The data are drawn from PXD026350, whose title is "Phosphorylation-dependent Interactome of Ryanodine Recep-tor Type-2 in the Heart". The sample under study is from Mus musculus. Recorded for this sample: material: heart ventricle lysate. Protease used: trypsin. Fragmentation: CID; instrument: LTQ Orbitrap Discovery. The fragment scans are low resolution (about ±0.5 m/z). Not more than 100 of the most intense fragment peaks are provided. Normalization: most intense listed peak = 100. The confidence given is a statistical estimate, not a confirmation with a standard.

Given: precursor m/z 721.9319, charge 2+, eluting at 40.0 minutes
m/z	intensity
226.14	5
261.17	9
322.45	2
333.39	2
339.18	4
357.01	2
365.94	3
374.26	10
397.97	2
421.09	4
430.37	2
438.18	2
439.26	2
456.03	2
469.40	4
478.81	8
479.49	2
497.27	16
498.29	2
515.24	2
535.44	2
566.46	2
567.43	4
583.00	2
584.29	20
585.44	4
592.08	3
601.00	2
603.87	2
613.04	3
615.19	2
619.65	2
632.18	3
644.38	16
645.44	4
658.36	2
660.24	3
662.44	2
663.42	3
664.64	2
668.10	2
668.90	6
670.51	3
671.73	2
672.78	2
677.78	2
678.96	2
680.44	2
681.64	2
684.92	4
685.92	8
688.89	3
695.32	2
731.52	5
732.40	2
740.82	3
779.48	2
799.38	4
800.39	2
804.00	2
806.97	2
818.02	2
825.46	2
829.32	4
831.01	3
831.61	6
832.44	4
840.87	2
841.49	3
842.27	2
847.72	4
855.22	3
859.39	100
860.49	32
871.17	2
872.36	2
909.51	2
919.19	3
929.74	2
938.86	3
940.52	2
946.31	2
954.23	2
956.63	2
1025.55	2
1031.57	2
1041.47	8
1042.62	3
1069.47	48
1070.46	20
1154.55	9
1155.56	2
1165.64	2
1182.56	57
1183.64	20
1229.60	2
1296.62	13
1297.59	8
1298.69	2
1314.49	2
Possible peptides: {"(cam)-RLAVFSQPIINK": "80%"}
Precursor neutral mass: 1441.849 Da
Peaks accounted for:
261.17  y2+
374.26  y3+
497.27  b4+
498.29  b4+ isotope
584.29  y5+
585.44  y5+ isotope
644.38  b5+
645.44  b5+ isotope
695.32  y6-NH3+
731.52  b6+
732.40  b6+ isotope
799.38  y7+
800.39  y7+ isotope
841.49  b7-H2O+
859.39  b7+
860.49  b7+ isotope
1041.47  a9+
1069.47  b9+
1070.46  b9+ isotope
1154.55  a10+
1182.56  b10+
1183.64  b10+ isotope
1296.62  b11+
1297.59  b11+ isotope